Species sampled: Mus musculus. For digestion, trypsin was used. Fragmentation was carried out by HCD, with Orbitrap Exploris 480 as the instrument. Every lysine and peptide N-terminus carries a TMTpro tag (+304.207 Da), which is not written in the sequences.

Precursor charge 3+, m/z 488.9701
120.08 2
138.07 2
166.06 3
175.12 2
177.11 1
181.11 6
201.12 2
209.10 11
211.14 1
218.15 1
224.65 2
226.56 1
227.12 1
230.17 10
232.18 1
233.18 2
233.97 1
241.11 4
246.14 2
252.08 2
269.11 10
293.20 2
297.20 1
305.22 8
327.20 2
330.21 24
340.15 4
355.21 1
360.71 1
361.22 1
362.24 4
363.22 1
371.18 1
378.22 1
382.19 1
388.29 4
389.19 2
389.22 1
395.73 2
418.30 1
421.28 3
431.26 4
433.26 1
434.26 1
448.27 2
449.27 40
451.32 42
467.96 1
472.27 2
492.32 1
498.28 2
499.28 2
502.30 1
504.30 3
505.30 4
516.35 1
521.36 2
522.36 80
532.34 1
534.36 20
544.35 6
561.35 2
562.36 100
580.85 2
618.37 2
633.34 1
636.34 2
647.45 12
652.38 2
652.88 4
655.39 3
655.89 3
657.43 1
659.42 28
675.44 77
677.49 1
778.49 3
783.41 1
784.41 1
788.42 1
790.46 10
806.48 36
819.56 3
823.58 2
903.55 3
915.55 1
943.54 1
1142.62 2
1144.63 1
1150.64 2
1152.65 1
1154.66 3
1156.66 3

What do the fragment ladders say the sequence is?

Taking the precursor at m/z 488.9701 with its charge of 3+, we get a neutral mass of 1463.888 Da.

y fragments, read from the C-terminus, starting with one water and one proton (19.018):
y1 451.32: +432.30 = K(+304.21)
y2 522.36: +71.04 = A
y3 659.42: +137.06 = H
y4 790.46: +131.04 = M
y5 903.55: +113.09 = L/I
Remaining mass between the last y ion and MH+: 561.35 = a gap that may be R + T, after taking off the terminal +304.21 (this step gives no order)

Beginning at a proton (1.007), read the b ions from the N-terminus:
b1 362.24: +361.23 = G with the terminal +304.21
b2 449.27: +87.03 = S
b3 562.36: +113.09 = L/I
b4 675.44: +113.08 = L/I
b5 806.48: +131.04 = M
b6 943.54: +137.06 = H
Taking water and the last b ion from MH+ leaves 503.35 = a gap that may be A + K(+304.21) (this step gives no order)

Result: GSLIMHAK, 1463.878 Da (calculated). The masses do not tell L from I, so that choice is not read from the ladders.

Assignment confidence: 99%
Fragment assignments: [(181.11, "internal HA-CO"), (201.12, "internal SL"), (209.10, "internal HA"), (241.11, "internal MH-CO"), (269.11, "internal MH"), (305.22, "tag ion"), (330.21, "y3++"), (340.15, "internal MHA"), (362.24, "b1"), (382.19, "internal IMH"), (395.73, "y4++"), (421.28, "a2"), (431.26, "b2-H2O"), (449.27, "b2"), (451.32, "y1"), (472.27, "b6++"), (522.36, "y2"), (534.36, "a3"), (544.35, "b3-H2O"), (562.36, "b3"), (647.45, "a4"), (657.43, "b4-H2O"), (659.42, "y3"), (675.44, "b4"), (778.49, "a5"), (790.46, "y4"), (806.48, "b5"), (903.55, "y5"), (915.55, "a6"), (943.54, "b6")]